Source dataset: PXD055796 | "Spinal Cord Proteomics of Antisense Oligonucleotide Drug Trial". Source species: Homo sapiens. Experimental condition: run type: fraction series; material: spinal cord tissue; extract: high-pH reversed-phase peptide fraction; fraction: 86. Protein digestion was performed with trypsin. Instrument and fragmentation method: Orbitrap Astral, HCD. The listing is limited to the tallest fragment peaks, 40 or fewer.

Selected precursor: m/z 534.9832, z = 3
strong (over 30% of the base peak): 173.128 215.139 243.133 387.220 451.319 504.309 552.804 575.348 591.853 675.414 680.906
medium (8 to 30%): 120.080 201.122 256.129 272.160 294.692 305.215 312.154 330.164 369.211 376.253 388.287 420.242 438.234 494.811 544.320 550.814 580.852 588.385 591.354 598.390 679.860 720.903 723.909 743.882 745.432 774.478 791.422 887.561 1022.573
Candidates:
- LESIATTLVSHK(+304.21): 99%
Mods: a TMTpro tag on K12; Calculated mass: 1601.9313 Da; Precursor error: -2.2 ppm; Species: Homo sapiens; Observed mass: 1601.928 Da; Order not fixed by the main ion series: A5-T6
Fragment annotation: 215.139 -> a2 | 451.319 -> y1 | 675.414 -> y3 | 243.133 -> b2 | 173.128 -> internal SI-CO | 680.906 -> y10++ | 387.220 -> internal IATT | 294.692 -> y2++ | 588.385 -> y2 | 305.215 -> whole tag | 745.432 -> y11++ | 330.164 -> b3 | 774.478 -> y4 | 312.154 -> b3-H2O | 580.852 -> y8++ | 887.561 -> y5 | 201.122 -> internal SI | 494.811 -> y6++ | 272.160 -> internal SIA